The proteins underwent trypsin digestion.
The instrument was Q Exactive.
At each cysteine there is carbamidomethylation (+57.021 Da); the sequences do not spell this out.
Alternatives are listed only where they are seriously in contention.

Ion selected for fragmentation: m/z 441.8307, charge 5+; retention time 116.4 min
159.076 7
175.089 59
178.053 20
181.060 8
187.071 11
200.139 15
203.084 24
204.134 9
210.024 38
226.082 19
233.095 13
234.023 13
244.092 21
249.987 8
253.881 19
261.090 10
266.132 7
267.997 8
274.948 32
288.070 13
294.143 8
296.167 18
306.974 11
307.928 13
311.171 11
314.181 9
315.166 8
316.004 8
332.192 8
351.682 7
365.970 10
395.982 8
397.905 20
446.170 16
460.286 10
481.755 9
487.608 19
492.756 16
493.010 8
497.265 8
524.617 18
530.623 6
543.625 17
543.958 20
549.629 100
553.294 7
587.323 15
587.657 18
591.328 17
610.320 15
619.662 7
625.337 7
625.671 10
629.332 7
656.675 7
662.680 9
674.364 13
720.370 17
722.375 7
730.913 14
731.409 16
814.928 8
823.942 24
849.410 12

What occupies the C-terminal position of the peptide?
K, lysine.

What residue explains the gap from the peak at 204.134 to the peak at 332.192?
The gap equals 128.058 and corresponds to glutamine (Q), which has a residue mass of 128.059.

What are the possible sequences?
* AMENIGELKKEIEEMKQGK, probability 99%

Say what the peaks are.
204.134: y2, 332.192: y3, 460.286: y4, 591.328: y5, 296.167: y5++, 720.370: y6, 849.410: y7, 481.755: y8++, 610.320: y10++, 674.364: y11++, 730.913: y12++, 487.608: y12+++, 530.623: y13+++, 823.942: y14++, 549.629: y14+++, 587.323: y15+++, 625.337: y16+++, 203.084: b2, 446.170: b4, 314.181: y3-H2O, 315.166: y3-NH3, 351.682: y6-H2O++, 814.928: y14-H2O++, 175.089: a2, 159.076: internal-GE-CO, 187.071: internal-GE, 226.082: internal-EN-H2O, 233.095: internal-ME-CO, 244.092: internal-EN, 261.090: internal-ME, 587.657: y15+++ 13C, 625.671: y16+++ 13C, 731.409: y12++ 13C

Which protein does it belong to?
Probable ATP-dependent RNA helicase DDX46 (DDX46, Q7L014, Homo sapiens), residues 178 to 196; it is shared, with other genes numbering 1.